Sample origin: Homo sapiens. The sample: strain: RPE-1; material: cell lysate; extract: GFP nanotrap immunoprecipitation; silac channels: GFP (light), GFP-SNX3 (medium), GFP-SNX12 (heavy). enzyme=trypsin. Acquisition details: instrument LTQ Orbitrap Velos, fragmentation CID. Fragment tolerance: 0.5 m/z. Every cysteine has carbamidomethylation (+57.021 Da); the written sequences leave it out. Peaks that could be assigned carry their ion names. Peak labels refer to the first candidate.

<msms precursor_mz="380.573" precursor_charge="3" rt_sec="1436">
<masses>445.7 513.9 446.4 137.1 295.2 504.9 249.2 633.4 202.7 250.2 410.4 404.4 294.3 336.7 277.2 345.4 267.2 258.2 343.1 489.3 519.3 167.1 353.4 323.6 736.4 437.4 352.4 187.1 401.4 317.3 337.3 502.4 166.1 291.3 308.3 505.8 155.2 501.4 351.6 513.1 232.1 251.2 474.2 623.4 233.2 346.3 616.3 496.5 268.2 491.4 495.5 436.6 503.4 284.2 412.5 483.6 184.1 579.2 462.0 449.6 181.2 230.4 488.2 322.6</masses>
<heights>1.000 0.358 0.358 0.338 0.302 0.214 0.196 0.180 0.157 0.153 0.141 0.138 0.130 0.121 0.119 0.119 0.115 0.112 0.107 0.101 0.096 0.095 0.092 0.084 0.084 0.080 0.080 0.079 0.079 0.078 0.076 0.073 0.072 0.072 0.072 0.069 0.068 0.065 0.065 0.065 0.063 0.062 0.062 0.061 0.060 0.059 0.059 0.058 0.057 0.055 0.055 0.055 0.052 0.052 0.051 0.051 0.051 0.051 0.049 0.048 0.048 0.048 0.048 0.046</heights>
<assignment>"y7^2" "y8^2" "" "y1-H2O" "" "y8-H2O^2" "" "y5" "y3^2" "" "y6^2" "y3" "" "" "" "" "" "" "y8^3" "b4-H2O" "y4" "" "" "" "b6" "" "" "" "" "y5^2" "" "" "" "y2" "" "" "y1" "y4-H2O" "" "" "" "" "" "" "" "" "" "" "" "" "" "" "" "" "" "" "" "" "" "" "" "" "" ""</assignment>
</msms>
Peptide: LK[+8.0142]AWNDIK[+8.0142]K[+8.0142]
Confidence: very high
Mods: a heavy SILAC label on K2, a heavy SILAC label on K8 and a heavy SILAC label on K9 | Chemical formula: C34[13C]18H86N8[15N]6O13 | Monoisotopic mass: 1138.6925 Da | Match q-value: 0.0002 | Order not shown by the fragments: none